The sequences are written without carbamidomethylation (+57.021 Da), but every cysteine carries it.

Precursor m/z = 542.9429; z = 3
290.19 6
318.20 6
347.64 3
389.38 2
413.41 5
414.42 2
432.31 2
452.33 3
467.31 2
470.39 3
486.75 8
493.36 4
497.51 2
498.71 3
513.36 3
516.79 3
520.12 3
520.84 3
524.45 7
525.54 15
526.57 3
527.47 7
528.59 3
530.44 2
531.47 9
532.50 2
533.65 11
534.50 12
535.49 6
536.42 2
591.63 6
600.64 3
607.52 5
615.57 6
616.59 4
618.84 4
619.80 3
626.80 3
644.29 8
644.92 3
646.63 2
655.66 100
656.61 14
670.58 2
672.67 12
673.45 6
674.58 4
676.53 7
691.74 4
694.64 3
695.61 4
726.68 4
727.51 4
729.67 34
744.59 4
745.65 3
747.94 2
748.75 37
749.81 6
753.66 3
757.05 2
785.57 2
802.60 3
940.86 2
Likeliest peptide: MWGALQDMPHLLSK 99%
PTMs: none | Precursor mass error: +0.7 ppm | Intensity explained: 34% | Backbone bonds with an ion: 3 of 13 | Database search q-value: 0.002 | Protein match: Bet v I/Major latex protein domain-containing protein (SELMODRAFT_415117, D8RV30) | Protein's organism: Selaginella moellendorffii | Observed mass: 1625.807 Da
Interpreted peaks:
ion	m/z
y(9)^2	534.50
y(12)^2	655.66
y(13)^2	748.75
b(2)	318.20

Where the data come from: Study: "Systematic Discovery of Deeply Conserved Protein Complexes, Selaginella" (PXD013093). In terms of species, the sample is from Selaginella moellendorffii. Conditions of this sample: run type: fraction series; material: green tissue; extract: native protein extract, size exclusion chromatography; fraction: SEC fraction 30. Digestion of the proteins employed trypsin. The data come from Orbitrap Fusion Lumos. The fragment scans are low resolution (about ±0.5 m/z).